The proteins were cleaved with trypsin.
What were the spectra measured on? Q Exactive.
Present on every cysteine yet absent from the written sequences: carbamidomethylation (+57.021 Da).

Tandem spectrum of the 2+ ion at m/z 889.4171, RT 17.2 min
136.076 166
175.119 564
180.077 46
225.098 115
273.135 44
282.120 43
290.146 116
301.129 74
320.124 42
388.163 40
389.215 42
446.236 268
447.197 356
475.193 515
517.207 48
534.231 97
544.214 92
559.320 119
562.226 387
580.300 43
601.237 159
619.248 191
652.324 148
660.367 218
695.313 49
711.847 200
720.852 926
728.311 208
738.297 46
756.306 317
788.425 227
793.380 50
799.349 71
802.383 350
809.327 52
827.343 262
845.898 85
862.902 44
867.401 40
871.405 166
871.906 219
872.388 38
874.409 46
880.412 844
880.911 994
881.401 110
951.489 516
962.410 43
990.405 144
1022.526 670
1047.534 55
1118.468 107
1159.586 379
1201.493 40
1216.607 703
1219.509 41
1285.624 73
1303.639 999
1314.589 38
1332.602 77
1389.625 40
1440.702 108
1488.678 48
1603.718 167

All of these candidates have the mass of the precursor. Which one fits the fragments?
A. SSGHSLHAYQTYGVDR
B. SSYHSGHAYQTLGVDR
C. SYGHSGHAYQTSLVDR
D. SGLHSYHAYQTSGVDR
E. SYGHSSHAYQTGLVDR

Pick B, SSYHSGHAYQTLGVDR. The b and y ion matches total 11 for A, 30 for B, 9 for C, 11 for D and 22 for E.

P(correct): 0.99
Fragment assignments: y1 = 175.119, y2 = 290.146, y3 = 389.215, y4 = 446.236, y5 = 559.320, y6 = 660.367, y7 = 788.425, y8 = 951.489, y9 = 1022.526, y10 = 1159.586, y10²⁺ = 580.300, y11 = 1216.607, y12 = 1303.639, y12²⁺ = 652.324, y13 = 1440.702, y13²⁺ = 720.852, y15²⁺ = 845.898, b4 = 475.193, b5 = 562.226, b6 = 619.248, b7 = 756.306, b8 = 827.343, b9 = 990.405, b10 = 1118.468, b11 = 1219.509, b12 = 1332.602, b13 = 1389.625, b13²⁺ = 695.313, b14 = 1488.678, b15 = 1603.718, y12-H2O = 1285.624, y13-H2O²⁺ = 711.847, b3-H2O = 320.124, b5-H2O = 544.214, b6-H2O = 601.237, b7-H2O = 738.297, b8-H2O = 809.327, b11-H2O = 1201.493, b12-H2O = 1314.589, a4 = 447.197, a5 = 534.231, a7 = 728.311, a8 = 799.349, a9 = 962.410, p-H2O²⁺ = 880.412, p-NH3²⁺ = 880.911, int HS = 225.098, int YH-CO = 273.135, int HSG = 282.120, int YH = 301.129, int SYH = 388.163, Y immonium = 136.076, p-NH3²⁺ isotope = 881.401